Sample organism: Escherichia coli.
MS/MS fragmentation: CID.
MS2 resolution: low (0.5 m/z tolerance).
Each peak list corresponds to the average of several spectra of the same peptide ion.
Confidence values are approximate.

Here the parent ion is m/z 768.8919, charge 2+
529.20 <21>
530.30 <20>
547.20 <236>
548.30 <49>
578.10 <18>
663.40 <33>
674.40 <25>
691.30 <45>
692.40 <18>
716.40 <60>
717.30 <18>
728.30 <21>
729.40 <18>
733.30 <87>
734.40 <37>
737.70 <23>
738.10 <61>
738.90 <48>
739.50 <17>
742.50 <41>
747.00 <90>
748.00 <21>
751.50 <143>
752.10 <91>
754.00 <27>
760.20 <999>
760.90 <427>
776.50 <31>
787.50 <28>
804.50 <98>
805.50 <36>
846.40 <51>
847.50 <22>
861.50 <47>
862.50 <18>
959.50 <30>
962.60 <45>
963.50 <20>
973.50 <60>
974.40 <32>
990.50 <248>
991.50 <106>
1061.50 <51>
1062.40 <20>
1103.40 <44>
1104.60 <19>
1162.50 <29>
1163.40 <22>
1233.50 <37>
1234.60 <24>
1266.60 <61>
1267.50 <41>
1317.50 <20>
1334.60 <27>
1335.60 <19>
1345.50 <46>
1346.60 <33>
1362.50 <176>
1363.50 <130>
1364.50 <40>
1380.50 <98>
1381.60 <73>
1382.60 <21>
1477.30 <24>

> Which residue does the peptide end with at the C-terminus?
It is arginine (R).

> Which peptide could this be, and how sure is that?
RNYGSLIGEATAER
Estimated confidence: confident

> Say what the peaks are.
547.20 (y5+), 733.30 (y7+), 846.40 (y8+), 959.50 (y9+), 1266.60 (y12+), 1380.50 (y13+), 691.30 (b6+), 804.50 (b7+), 861.50 (b8+), 990.50 (b9+), 1061.50 (b10+), 1162.50 (b11+), 1233.50 (b12+), 1362.50 (b13+), 529.20 (y5-H2O+), 674.40 (b6-NH3+), 973.50 (b9-NH3+), 663.40 (a6+), 1334.60 (a13+), 760.20 (p-H2O++), 548.30 (y5+ iso1), 692.40 (b6+ iso1), 734.40 (y7+ iso1), 805.50 (b7+ iso1), 847.50 (y8+ iso1), 862.50 (b8+ iso1), 974.40 (b9-NH3+ iso1), 991.50 (b9+ iso1), 1062.40 (b10+ iso1), 1163.40 (b11+ iso1), 1234.60 (b12+ iso1), 1267.50 (y12+ iso1), 1363.50 (b13+ iso1), 1381.60 (y13+ iso1)

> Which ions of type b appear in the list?
b6, b7, b8, b9, b10, b11, b12 and b13.

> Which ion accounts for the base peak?
Peak m/z 760.20 -> p-H2O++: the whole peptide after loss of water.

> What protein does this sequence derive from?
Cell shape-determining protein MreB (mreB, P0A9X4), residues 204 to 217.